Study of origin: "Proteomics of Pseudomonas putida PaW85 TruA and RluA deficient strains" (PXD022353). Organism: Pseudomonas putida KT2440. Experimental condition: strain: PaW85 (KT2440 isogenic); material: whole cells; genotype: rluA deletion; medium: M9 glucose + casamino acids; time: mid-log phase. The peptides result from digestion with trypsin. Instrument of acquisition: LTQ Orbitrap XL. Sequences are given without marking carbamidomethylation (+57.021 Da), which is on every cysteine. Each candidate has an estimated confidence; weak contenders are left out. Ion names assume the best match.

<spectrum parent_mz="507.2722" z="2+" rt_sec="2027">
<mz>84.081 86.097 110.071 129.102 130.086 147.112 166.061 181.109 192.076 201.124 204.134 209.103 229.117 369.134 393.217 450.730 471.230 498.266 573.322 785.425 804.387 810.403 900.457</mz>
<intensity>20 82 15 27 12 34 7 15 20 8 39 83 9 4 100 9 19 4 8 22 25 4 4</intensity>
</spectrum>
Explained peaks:
- y1, 147.11
- y2, 204.13
- y8, 785.43
- y8²⁺, 393.22
- y9, 900.46
- y9²⁺, 450.73
- b2, 229.12
- b8, 810.40
- y1-H2O, 129.10
- y1-NH3, 130.09
- a2, 201.12
- prec-H2O²⁺, 498.27
- immonium K-NH3, 84.08
- immonium L/I, 86.10
Best candidate: LDGPVRGN[Deamidated]GK
Estimated confidence: 0.70
Observed mass: 1012.530 Da